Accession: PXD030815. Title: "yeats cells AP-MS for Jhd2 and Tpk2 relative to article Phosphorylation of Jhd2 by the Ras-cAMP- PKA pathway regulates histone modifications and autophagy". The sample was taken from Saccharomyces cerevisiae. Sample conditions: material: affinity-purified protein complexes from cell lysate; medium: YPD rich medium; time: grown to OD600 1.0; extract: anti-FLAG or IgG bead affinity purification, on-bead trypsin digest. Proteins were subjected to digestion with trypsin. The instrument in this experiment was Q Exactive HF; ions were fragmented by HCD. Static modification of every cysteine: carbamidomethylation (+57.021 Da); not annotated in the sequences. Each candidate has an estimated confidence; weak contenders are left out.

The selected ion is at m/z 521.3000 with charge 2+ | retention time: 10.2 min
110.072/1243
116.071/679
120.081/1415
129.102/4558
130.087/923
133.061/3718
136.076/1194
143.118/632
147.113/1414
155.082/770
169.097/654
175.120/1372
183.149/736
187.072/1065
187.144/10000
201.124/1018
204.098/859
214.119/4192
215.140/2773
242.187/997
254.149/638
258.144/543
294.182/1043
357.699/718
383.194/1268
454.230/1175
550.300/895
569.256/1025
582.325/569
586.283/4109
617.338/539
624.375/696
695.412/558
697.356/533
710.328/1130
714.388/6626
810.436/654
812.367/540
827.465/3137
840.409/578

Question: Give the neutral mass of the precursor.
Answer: Evaluating 2 × (m/z − 1.00728) gives 1040.585 Da.

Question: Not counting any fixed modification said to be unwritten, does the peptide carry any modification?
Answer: Negative.

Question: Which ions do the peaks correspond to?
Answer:
* 133.061 = y1+ +N
* 204.098 = y2+ +A
* 586.283 = y6+
* 827.465 = y8+ +LK
* 215.140 = b2+ +TI
* 187.072 = y2-NH3+
* 569.256 = y6-NH3+
* 697.356 = y7-NH3+
* 810.436 = y8-NH3+
* 187.144 = a2+
* 155.082 = PG internal
* 242.187 = LK internal
* 254.149 = PGV internal
* 383.194 = PGVE internal
* 454.230 = PGVEA internal

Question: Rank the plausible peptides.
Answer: TILKPGVEAN
Assignment confidence: 0.99

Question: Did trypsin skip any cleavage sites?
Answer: No, none.

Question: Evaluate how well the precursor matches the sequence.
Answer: Referenced to the computed m/z of 521.3006, the error is -1.1 ppm.

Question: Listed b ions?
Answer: b2.

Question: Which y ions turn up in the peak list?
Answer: y1, y2, y6 and y8.